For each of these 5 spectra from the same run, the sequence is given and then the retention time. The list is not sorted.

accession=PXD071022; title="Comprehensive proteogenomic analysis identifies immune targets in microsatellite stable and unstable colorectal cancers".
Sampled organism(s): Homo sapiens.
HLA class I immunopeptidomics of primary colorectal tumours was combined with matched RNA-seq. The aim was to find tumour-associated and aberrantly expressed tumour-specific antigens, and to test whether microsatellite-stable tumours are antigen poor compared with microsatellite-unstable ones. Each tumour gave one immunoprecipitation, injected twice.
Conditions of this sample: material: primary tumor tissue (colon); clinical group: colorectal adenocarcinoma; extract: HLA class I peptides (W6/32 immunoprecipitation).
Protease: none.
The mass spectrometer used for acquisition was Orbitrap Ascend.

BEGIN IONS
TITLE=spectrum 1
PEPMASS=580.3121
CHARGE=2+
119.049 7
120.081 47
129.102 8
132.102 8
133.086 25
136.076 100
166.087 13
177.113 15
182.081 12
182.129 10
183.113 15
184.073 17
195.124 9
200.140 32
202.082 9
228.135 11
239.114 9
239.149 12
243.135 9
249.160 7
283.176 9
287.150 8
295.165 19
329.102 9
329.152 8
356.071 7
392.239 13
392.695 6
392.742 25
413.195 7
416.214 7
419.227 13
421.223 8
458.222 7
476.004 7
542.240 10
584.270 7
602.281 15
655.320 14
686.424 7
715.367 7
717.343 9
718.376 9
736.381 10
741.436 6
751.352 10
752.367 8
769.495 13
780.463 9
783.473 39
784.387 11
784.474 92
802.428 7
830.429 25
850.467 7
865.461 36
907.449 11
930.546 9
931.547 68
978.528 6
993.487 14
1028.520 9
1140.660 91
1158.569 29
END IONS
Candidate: FHQELPLYI (confident)
Peaks accounted for: 120.081 F immonium, 132.102 y1, 136.076 Y immonium, 295.165 y2, 413.195 b3, 542.240 b4, 655.320 b5, 752.367 b6, 865.461 b7, 1028.520 b8
RT (min): 99.9

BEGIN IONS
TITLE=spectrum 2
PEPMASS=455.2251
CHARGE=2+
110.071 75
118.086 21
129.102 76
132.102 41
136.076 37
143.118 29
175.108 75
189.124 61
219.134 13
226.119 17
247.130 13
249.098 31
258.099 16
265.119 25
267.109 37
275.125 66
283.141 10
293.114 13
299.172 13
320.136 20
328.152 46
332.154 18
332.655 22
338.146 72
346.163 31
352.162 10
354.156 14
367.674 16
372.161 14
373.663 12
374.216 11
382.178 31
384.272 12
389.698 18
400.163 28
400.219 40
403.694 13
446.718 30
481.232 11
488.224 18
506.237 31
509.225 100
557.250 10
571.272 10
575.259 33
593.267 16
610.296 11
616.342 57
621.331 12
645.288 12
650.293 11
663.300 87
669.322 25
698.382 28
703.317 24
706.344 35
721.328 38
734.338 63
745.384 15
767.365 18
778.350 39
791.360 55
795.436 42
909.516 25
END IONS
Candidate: EHAPASQGL (confident)
Peaks accounted for: 110.071 H immonium, 132.102 y1, 189.124 y2, 249.098 b2-18, 267.109 b2, 299.172 y3-18, 320.136 b3-18, 338.146 b3, 352.162 b7-18^2+, 488.224 b5-18, 506.237 b5, 575.259 b6-18, 593.267 b6, 703.317 b7-18, 721.328 b7, 778.350 b8
Apparently also in the isolation window: HHAYPGAGV (2+, m/z 454.72): 118.086 y1, 175.108 y2, 275.125 b2, 346.163 b3, 400.219 y5, 509.225 b4, 663.300 b6, 734.338 b7, 791.360 b8
RT (min): 25.8

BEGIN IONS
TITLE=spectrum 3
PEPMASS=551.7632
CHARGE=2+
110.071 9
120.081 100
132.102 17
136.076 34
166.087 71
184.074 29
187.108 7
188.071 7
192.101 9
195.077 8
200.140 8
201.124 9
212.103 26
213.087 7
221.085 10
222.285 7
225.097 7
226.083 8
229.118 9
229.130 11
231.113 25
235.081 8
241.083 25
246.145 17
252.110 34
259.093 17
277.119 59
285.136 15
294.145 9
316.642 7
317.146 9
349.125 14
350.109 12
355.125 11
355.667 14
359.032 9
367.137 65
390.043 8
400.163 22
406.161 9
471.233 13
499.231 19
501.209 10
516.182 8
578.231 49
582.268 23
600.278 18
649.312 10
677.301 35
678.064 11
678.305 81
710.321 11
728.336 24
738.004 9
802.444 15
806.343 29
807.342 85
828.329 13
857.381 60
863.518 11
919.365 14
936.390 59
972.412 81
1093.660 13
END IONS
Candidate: FHDVTQENI (confident)
Peaks accounted for: 110.071 H immonium, 120.081 F immonium, 132.102 y1, 229.118 y2-17, 246.145 y2, 285.136 b2, 355.667 b6-18^2+, 400.163 b3, 471.233 a4, 499.231 b4, 582.268 b5-18, 600.278 b5, 710.321 b6-18, 728.336 b6, 857.381 b7
Apparently also in the isolation window: NHDPNVEEF (2+, m/z 550.74): 166.087 y1, 252.110 b2, 367.137 b3, 578.231 b5, 677.301 b6, 806.343 b7
RT (min): 49.2

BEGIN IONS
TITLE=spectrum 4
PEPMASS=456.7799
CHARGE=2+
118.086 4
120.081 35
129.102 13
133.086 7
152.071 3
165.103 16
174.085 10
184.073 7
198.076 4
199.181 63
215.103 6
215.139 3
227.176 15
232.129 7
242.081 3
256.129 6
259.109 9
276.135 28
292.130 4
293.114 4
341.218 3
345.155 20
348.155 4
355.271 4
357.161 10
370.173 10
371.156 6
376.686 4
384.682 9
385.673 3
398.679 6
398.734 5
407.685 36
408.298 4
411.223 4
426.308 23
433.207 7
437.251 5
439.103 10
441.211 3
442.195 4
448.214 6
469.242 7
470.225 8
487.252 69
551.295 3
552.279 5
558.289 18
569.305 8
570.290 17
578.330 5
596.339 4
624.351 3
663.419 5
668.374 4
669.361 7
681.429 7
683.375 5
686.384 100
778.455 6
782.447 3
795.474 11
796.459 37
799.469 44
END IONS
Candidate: ILKAPGTNV (confident)
Peaks accounted for: 118.086 y1, 199.181 a2, 215.103 y2-17, 227.176 b2, 232.129 y2, 256.129 int. PGT, 341.218 b7^2+, 355.271 b3, 370.173 int. PGTN, 408.298 b4-18, 426.308 b4, 469.242 y5-18, 470.225 y5-17, 487.252 y5, 558.289 y6, 663.419 b7-18, 668.374 y7-18, 669.361 y7-17, 681.429 b7, 686.384 y7, 782.447 y8-17, 795.474 b8, 799.469 y8
RT (min): 44.9

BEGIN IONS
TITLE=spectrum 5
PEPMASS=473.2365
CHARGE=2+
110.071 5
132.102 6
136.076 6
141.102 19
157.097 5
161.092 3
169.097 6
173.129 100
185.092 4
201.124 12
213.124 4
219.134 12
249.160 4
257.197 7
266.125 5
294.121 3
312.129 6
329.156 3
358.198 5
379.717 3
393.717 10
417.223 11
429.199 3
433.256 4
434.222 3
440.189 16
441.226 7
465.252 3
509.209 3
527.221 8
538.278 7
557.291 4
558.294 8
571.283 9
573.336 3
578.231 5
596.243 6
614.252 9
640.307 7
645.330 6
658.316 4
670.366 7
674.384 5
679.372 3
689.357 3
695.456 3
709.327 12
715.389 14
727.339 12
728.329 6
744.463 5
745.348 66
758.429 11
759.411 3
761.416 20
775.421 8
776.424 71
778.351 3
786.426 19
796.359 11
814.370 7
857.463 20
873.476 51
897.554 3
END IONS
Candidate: SLSSHQSSL (confident)
Peaks accounted for: 110.071 H immonium, 132.102 y1, 173.129 a2, 201.124 b2, 219.134 y2, 294.121 int. SSH-18, 312.129 int. SSH, 434.222 y4, 440.189 int. SSHQ, 571.283 y5, 640.307 b6, 658.316 y6, 709.327 b7-18, 727.339 b7, 745.348 y7, 796.359 b8-18, 814.370 b8
RT (min): 29.3